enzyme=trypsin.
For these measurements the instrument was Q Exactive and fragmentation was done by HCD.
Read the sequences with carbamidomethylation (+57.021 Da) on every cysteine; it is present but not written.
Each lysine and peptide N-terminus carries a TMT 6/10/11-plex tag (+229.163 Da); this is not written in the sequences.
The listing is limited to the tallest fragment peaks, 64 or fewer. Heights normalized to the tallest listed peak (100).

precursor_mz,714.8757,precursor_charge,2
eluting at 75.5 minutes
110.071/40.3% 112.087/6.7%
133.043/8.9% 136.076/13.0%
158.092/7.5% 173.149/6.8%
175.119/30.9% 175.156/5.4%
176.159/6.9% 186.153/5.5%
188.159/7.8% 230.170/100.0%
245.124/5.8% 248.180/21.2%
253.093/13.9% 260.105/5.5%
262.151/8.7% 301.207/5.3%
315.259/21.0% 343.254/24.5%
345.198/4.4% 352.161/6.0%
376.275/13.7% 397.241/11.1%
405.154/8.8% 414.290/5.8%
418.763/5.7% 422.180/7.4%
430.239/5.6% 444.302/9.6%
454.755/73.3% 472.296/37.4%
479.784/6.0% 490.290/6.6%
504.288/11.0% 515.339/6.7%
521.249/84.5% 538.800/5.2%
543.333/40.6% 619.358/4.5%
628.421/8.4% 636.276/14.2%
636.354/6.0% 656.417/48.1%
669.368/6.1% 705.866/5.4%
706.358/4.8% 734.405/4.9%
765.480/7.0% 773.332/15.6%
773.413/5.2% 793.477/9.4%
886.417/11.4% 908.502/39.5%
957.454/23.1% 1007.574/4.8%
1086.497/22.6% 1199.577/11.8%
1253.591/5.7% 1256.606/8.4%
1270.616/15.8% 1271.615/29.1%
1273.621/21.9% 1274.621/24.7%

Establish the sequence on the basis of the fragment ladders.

Charge 2+ and m/z 714.8757 put the neutral mass of the precursor at 1427.737 Da.

y ladder (C-terminus first), start = water + proton (19.018):
y1 175.119: +156.101 = R
y2 262.151: +87.032 = S
y3 422.180: +160.029 = C(+57.02)
y4 521.249: +99.069 = V
y5 636.276: +115.027 = D
y6 773.332: +137.056 = H
y7 886.417: +113.085 = L/I
y8 957.454: +71.037 = A
y9 1086.497: +129.043 = E
Subtracting the last y ion from MH+: 342.25 = L/I with the terminal +229.16

We read the b series from the N-terminus, starting from a proton (1.007):
b1 343.254: +342.247 = L/I with the terminal +229.16
b2 472.296: +129.042 = E
b3 543.333: +71.037 = A
b4 656.417: +113.084 = L/I
b5 793.477: +137.060 = H
b6 908.502: +115.025 = D
b7 1007.574: +99.072 = V
From the last b ion to the whole peptide (MH+, less water): 403.16 = an unresolved gap

The matched sequence, LEALHDVCSR, has a theoretical mass of 1427.739 Da. The mass differences alone cannot distinguish L from I.

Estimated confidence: firm
Fragment ions: 110.071 imm. H, 112.087 imm. R-NH3, 133.043 imm. C(cam), 158.092 y1-NH3, 175.119 y1, 230.170 cleaved tag, 245.124 y2-NH3, 253.093 internal HD, 260.105 internal VC, 262.151 y2, 315.259 a1, 343.254 b1, 352.161 internal HDV, 397.241 b5(2+), 405.154 y3-NH3, 422.180 y3, 444.302 a2, 454.755 b6(2+), 472.296 b2, 504.288 b7(2+), 515.339 a3, 521.249 y4, 543.333 b3, 628.421 a4, 636.276 y5, 656.417 b4, 705.866 parent-H2O(2+), 706.358 parent-NH3(2+), 765.480 a5, 773.332 y6, 793.477 b5, 886.417 y7, 908.502 b6, 957.454 y8, 1007.574 b7, 1086.497 y9